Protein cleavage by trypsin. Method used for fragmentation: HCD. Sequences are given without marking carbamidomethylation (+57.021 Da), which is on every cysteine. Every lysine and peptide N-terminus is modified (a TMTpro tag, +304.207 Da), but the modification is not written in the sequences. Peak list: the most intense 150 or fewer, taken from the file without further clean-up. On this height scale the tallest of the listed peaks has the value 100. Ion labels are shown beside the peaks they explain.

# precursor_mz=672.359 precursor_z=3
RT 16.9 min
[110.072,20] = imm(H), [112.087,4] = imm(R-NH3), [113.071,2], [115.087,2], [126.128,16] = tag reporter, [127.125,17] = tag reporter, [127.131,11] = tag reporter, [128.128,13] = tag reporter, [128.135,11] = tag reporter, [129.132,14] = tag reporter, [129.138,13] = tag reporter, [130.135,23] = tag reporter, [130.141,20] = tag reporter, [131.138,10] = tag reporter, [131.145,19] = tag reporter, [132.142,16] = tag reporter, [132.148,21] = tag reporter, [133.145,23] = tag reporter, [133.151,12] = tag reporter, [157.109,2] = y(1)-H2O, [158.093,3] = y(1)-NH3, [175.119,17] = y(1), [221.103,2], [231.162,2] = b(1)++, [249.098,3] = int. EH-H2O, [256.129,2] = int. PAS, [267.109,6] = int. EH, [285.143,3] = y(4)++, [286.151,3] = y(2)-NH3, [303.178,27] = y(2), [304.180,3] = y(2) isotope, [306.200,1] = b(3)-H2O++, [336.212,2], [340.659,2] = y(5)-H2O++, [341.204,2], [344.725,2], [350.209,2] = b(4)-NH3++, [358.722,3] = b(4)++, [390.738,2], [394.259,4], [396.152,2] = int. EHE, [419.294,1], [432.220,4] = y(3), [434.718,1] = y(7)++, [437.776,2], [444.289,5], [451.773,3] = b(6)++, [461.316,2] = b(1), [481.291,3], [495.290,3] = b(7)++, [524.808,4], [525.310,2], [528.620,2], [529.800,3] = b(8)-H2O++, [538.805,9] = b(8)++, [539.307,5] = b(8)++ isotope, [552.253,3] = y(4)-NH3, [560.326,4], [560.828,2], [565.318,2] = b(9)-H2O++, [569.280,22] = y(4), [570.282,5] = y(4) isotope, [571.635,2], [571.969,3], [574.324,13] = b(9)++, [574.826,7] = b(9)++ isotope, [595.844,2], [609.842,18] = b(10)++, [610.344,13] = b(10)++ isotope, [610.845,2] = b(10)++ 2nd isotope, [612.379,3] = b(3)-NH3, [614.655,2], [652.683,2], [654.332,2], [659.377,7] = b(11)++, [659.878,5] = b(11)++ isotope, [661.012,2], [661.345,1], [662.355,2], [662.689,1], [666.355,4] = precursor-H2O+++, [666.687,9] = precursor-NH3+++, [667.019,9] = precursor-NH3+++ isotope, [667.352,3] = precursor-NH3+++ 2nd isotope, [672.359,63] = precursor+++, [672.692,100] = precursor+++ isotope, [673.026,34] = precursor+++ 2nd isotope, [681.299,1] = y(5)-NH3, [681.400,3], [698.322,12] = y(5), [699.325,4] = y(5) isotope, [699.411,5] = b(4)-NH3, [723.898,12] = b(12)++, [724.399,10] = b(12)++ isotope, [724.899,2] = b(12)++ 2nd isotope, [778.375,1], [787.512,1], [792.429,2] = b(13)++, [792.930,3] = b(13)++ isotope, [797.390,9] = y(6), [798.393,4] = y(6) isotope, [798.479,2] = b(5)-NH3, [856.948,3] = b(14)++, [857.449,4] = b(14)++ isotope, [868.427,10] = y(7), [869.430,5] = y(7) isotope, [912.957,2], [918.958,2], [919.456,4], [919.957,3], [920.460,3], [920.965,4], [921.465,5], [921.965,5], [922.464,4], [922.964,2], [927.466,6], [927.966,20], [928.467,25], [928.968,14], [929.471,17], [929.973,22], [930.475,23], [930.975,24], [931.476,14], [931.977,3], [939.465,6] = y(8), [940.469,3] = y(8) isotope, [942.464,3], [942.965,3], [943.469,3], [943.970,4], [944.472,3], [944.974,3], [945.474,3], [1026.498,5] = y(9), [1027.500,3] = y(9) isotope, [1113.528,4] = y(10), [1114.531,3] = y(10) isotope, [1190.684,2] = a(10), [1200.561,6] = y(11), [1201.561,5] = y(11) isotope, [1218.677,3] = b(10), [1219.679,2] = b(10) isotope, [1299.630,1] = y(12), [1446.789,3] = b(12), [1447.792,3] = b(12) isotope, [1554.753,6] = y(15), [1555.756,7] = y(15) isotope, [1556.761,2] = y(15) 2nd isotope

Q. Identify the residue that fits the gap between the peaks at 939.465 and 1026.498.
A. Observed 87.033, residue mass 87.032, matched to serine (S).

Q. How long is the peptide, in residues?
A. Peptide length = 16 residues.

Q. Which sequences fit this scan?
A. RPASVSSSAAVEHEQR
Assignment confidence: 99%